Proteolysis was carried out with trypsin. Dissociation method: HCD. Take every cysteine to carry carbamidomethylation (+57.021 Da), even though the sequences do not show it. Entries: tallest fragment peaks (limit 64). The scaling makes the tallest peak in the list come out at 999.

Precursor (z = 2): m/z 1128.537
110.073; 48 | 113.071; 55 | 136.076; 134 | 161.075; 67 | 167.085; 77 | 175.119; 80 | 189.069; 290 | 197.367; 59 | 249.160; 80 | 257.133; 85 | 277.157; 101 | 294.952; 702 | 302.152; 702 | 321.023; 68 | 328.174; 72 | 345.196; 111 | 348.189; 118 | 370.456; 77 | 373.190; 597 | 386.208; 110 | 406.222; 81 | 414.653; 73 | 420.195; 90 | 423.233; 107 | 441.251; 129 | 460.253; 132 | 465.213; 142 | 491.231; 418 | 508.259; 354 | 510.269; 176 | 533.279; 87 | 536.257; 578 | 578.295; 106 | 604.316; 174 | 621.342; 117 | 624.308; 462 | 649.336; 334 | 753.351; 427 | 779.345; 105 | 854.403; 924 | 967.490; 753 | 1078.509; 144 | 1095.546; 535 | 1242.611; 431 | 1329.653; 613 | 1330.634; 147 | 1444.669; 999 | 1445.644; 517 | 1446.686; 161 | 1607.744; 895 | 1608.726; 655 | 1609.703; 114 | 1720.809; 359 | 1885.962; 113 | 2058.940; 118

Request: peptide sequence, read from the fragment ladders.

For precursor m/z 1128.537 and charge 2+: neutral mass 2255.059 Da.

The y series goes from the C-terminus, and its starting value is water plus a proton (19.018):
y1 175.119: +156.101 = R
y3 423.233: +248.114 = a gap, perhaps F + T
y4 510.269: +87.036 = S
y5 624.308: +114.039 = N
y6 753.351: +129.043 = E
y7 854.403: +101.052 = T
y8 967.490: +113.087 = L/I
y9 1095.546: +128.056 = Q
y10 1242.611: +147.065 = F
y11 1329.653: +87.042 = S
y12 1444.669: +115.016 = D
y13 1607.744: +163.075 = Y
y14 1720.809: +113.065 = L/I
MH+ exceeds the last y ion by 535.26, corresponding to a gap, not read here

b series, read from the N-terminus, beginning at a proton (1.007):
b2 189.069: +188.062 = a gap, perhaps G + M, or S + T
b3 302.152: +113.083 = L/I
b4 373.190: +71.038 = A
b5 536.257: +163.067 = Y
b6 649.336: +113.079 = L/I

These steps get as far as <188.062>LAYLYDSFQLTENS<248.114>R, leaving the gaps open. Each L may be isoleucine.

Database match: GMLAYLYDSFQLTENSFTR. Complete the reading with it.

The gap of 188.062 is GM, calculated 188.062.
The gap of 248.114 is FT, calculated 248.116.
The peptide's calculated mass is 2255.057 Da.

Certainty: very strong, 99%
Peak labels:
| m/z | ion |
|---|---|
| 1444.669 | y12+ |
| 854.403 | y7+ |
| 1607.744 | y13+ |
| 967.490 | y8+ |
| 302.152 | b3+ |
| 1329.653 | y11+ |
| 373.190 | b4+ |
| 536.257 | b5+ |
| 1095.546 | y9+ |
| 624.308 | y5+ |
| 1242.611 | y10+ |
| 753.351 | y6+ |
| 1720.809 | y14+ |
| 508.259 | a5+ |
| 649.336 | b6+ |
| 189.069 | b2+ |
| 510.269 | y4+ |
| 1078.509 | y9-NH3+ |
| 136.076 | imm Y |
| 348.189 | internal-LAY |
| 621.342 | a6+ |
| 345.196 | a4+ |
| 423.233 | y3+ |
| 277.157 | internal-YL |
| 249.160 | internal-YL-CO |
| 175.119 | y1+ |
| 161.075 | a2+ |